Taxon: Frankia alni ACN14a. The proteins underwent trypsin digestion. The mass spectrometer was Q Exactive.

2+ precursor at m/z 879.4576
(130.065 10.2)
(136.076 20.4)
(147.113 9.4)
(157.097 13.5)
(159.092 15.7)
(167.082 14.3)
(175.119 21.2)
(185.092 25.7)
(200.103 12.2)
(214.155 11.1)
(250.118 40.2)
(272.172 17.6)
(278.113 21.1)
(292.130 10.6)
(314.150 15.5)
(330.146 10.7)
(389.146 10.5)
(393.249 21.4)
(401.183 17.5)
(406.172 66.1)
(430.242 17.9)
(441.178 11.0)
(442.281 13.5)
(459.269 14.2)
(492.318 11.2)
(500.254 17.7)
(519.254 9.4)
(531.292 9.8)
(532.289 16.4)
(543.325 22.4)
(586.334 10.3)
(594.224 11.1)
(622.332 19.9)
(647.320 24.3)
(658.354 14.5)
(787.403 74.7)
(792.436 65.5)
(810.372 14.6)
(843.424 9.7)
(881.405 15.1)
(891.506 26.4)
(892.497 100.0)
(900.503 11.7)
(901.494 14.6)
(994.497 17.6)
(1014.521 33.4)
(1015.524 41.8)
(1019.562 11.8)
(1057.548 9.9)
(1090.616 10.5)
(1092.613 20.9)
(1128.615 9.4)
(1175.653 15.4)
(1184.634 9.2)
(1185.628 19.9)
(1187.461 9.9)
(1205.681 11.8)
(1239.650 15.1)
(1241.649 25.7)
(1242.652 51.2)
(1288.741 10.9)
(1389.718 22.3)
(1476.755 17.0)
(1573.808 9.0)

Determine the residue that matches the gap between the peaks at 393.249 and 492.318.
The spacing of 99.069 matches valine (V), whose residue mass is 99.068.

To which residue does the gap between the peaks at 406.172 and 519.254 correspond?
The interval measures 113.082 and matches leucine or isoleucine (L/I), residue mass 113.084.

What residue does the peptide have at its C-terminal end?
The residue is lysine (K).

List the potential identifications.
{"NYQIM(+15.99)SIPTMAVFVK": "90%"}

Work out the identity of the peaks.
ion	m/z
y1 +K	147.113
y3 +FV	393.249
y4 +V	492.318
y8	892.497
y10 +SI	1092.613
y11 +M(+15.99)	1239.650
b2 +NY	278.113
b3 +Q	406.172
b4 +I	519.254
y11-CH4SO	1175.653
y12-CH4SO	1288.741
b3-NH3	389.146
a2	250.118
int. PTM	330.146
int. PTMA	401.183
int. PTMAV	500.254
int. PTMAVF	647.320
Y immonium	136.076

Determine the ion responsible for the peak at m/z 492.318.
The ion y4 gives the peak at m/z 492.318; it corresponds to the last 4 residues (VFVK), charge 1+.